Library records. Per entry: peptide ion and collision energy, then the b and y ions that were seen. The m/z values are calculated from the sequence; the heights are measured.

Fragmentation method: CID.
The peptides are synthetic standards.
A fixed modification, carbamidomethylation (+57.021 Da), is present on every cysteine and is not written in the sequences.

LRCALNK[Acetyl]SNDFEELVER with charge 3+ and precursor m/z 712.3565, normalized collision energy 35
* 270.192[7] = b2
* 304.162[42] = y2
* 387.703[2] = y6++
* 403.230[62] = y3
* 430.223[2] = b3
* 449.750[56] = b7++
* 461.237[7] = y7++
* 493.266[22] = b8++
* 501.260[11] = b4
* 516.314[51] = y4
* 518.751[4] = y8++
* 550.287[29] = b9++
* 575.772[13] = y9++
* 607.801[53] = b10++
* 614.344[48] = b5
* 619.288[13] = y10++
* 645.357[81] = y5
* 681.335[40] = b11++
* 704.341[29] = y11++
* 728.387[36] = b6
* 745.856[39] = b12++
* 761.363[36] = y12++
* 774.399[100] = y6
* 810.378[50] = b13++
* 817.905[14] = y13++
* 853.423[9] = y14++
* 866.920[61] = b14++
* 898.493[30] = b7
* 916.454[53] = b15++
* 921.468[63] = y7
* 933.439[5] = y15++
* 980.975[29] = b16++
* 985.525[17] = b8
* 1011.489[1] = y16++
* 1036.495[43] = y8
* 1099.568[3] = b9
* 1150.537[40] = y9
* 1214.595[6] = b10
* 1237.570[29] = y10
* 1361.663[2] = b11
* 1407.675[2] = y11

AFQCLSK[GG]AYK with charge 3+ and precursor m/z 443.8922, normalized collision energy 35
* 147.113[3] = y1
* 191.110[33] = y3++
* 219.113[18] = b2
* 310.176[7] = y2
* 312.179[4] = y4++
* 347.171[3] = b3
* 355.695[11] = y5++
* 381.213[9] = y3
* 412.237[6] = y6++
* 475.232[2] = b7++
* 492.253[24] = y7++
* 507.202[5] = b4
* 510.750[1] = b8++
* 556.282[100] = y8++
* 592.282[3] = b9++
* 620.286[4] = b5
* 623.351[6] = y4
* 629.816[18] = y9++
* 707.318[1] = b6
* 710.383[7] = y5
* 823.467[1] = y6

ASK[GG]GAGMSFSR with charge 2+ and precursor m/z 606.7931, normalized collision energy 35
* 175.119[1] = y1
* 262.151[9] = y2
* 359.171[2] = b7++
* 378.179[1] = y7++
* 401.214[29] = b3
* 402.687[4] = b8++
* 409.219[14] = y3
* 458.236[10] = b4
* 476.221[10] = b9++
* 496.251[34] = y4
* 519.737[5] = b10++
* 527.759[98] = y9++
* 529.273[26] = b5
* 571.275[29] = y10++
* 586.294[10] = b6
* 627.292[9] = y5
* 684.313[49] = y6
* 717.335[13] = b7
* 755.350[23] = y7
* 804.367[7] = b8
* 812.372[100] = y8
* 951.435[11] = b9
* 1038.467[3] = b10
* 1054.510[2] = y9

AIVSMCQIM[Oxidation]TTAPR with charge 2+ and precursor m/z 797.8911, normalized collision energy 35
* 272.172[89] = y2
* 284.197[5] = b3
* 343.209[79] = y3
* 371.229[6] = b4
* 403.215[3] = y7++
* 444.257[32] = y4
* 502.269[9] = b5
* 545.304[71] = y5
* 547.260[7] = y9++
* 612.780[13] = y10++
* 656.296[38] = y11++
* 662.300[8] = b6
* 692.340[77] = y6
* 705.831[76] = y12++
* 762.373[9] = y13++
* 790.359[16] = b7
* 805.424[23] = y7
* 903.443[41] = b8
* 933.482[62] = y8
* 1050.478[45] = b9
* 1093.513[85] = y9
* 1151.526[24] = b10
* 1224.553[26] = y10
* 1252.573[71] = b11
* 1311.585[43] = y11
* 1323.611[100] = b12
* 1410.654[3] = y12
* 1420.663[3] = b13

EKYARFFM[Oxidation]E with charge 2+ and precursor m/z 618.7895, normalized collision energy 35
* 258.145[7] = b2
* 295.096[36] = y2
* 421.208[19] = b3
* 442.164[15] = y3
* 471.745[5] = b7++
* 490.221[14] = y7++
* 492.245[6] = b4
* 545.263[36] = b8++
* 554.268[42] = y8++
* 589.233[19] = y4
* 648.346[12] = b5
* 745.334[27] = y5
* 795.415[8] = b6
* 816.371[43] = y6
* 942.483[21] = b7
* 979.434[100] = y7
* 1089.519[2] = b8

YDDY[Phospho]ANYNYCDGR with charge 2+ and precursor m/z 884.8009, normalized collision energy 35
* 279.098[1] = b2
* 347.167[8] = y3
* 394.124[5] = b3
* 474.187[5] = y7++
* 507.198[35] = y4
* 637.154[17] = b4
* 670.261[58] = y5
* 688.242[2] = y10++
* 708.191[16] = b5
* 745.756[13] = y11++
* 784.304[100] = y6
* 803.269[8] = y12++
* 822.234[27] = b6
* 947.368[45] = y7
* 985.298[30] = b7
* 1061.411[54] = y8
* 1099.340[23] = b8
* 1132.448[34] = y9
* 1262.404[18] = b9
* 1375.477[9] = y10
* 1422.434[4] = b10
* 1490.504[3] = y11
* 1537.461[7] = b11
* 1594.483[2] = b12